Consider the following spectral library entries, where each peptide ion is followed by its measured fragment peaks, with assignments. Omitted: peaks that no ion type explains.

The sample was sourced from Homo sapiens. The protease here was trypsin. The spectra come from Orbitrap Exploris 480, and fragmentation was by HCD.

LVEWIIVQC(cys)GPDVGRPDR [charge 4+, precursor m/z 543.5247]
159.092 / 8 [W immonium]
175.119 / 19 [y1]
185.165 / 83 [a2]
213.160 / 35 [b2]
227.176 / 7 [int(II)]
228.135 / 13 [int(VQ)]
272.176 / 13 [int(WI-CO)]
288.134 / 13 [int(EW-CO)]
298.119 / 16 [int(EW-H2O)]
300.171 / 10 [int(WI)]
316.129 / 22 [int(EW)]
342.203 / 8 [b3]
350.199 / 15 [y6²⁺]
411.203 / 12 [int(EWI-H2O)]
415.198 / 9 [int(VEW)]
429.213 / 13 [int(EWI)]
456.238 / 7 [y8²⁺]
484.749 / 28 [y9²⁺]
500.287 / 8 [a4]
528.282 / 17 [b4]
595.756 / 48 [y10²⁺]
613.371 / 7 [a5]
641.366 / 20 [b5]
650.781 / 13 [y11-H2O²⁺]
651.271 / 28 [y11-NH3²⁺]
659.785 / 48 [y11²⁺]
699.391 / 9 [y6]
709.319 / 100 [y12²⁺]
754.452 / 7 [b6]
765.861 / 78 [y13²⁺]
822.404 / 29 [y14²⁺]
Match probability: 90%

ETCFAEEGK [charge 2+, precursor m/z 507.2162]
120.081 / 96 [F immonium]
129.102 / 17 [y1-H2O]
130.086 / 9 [y1-NH3]
147.113 / 13 [y1]
186.124 / 9 [y2-H2O]
187.108 / 4 [y2-NH3]
201.087 / 8 [int(AE)]
203.103 / 22 [a2]
204.134 / 46 [y2]
213.087 / 17 [b2-H2O]
223.090 / 25 [int(CF-CO)]
231.098 / 8 [b2]
251.085 / 9 [int(CF)]
315.166 / 20 [y3-H2O]
316.096 / 9 [b3-H2O]
333.177 / 28 [y3]
340.666 / 7 [y6²⁺]
348.155 / 6 [int(FAE)]
444.209 / 16 [y4-H2O]
462.219 / 42 [y4]
463.165 / 18 [b4-H2O]
533.257 / 100 [y5]
534.202 / 10 [b5-H2O]
680.325 / 48 [y6]
783.334 / 65 [y7]
884.384 / 7 [y8]
Match probability: 99%